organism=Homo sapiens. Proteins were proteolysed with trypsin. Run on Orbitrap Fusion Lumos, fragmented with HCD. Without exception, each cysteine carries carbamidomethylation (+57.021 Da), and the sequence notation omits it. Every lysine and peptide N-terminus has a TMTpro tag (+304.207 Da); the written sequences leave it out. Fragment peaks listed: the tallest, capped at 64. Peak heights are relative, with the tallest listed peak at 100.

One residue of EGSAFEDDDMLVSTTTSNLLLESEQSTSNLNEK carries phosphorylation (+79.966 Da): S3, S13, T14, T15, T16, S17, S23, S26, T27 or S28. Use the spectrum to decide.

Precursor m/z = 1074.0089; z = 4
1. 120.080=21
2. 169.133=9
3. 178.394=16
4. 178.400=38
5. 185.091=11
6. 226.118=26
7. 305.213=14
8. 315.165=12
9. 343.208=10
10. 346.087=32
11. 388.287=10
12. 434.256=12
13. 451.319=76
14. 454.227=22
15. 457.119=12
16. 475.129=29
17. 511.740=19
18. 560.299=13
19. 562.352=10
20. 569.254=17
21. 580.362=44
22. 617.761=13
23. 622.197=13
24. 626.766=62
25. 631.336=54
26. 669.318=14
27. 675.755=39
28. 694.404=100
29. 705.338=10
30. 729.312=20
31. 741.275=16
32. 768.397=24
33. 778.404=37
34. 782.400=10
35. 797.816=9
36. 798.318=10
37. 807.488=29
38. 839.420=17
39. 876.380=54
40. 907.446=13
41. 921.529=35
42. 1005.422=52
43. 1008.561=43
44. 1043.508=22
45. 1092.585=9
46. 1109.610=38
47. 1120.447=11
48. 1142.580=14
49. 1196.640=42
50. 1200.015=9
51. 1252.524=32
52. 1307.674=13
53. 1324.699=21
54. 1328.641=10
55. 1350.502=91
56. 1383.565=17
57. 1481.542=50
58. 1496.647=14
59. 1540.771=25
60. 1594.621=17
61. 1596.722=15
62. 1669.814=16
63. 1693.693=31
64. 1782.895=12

The peptide is EGS(ph)AFEDDDMLVSTTTSNLLLESEQSTSNLNEK, with the modification on S3. The modification must be on S3, not on S13, to fit b5 at 876.380, b6 at 1005.422 and b9 at 1350.502. The evidence from b5 at 876.380, b6 at 1005.422 and b9 at 1350.502 fits S3 and not T14. S3, not T15, is consistent with b5 at 876.380, b6 at 1005.422 and b9 at 1350.502.

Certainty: 99%
Fragment annotation: F immonium at 120.080, tag ion at 305.213, int. SNL at 315.165, int. DDD at 346.087, b1 at 434.256, y1 at 451.319, int. EDDD at 475.129, b3-H3PO4 at 560.299, y2-H2O at 562.352, y2 at 580.362, b4-H3PO4 at 631.336, y3 at 694.404, b4 at 729.312, b5-H3PO4 at 778.404, y4 at 807.488, b5 at 876.380, b6-H3PO4 at 907.446, y5 at 921.529, b6 at 1005.422, y6 at 1008.561, y7-NH3 at 1092.585, y7 at 1109.610, b7 at 1120.447, y8 at 1196.640, b9-H3PO4 at 1252.524, y9-NH3 at 1307.674, y9 at 1324.699, b9 at 1350.502, b10-H3PO4 at 1383.565, b10 at 1481.542, b11-H3PO4 at 1496.647, y11 at 1540.771, b11 at 1594.621, y12 at 1669.814, b12 at 1693.693, y13 at 1782.895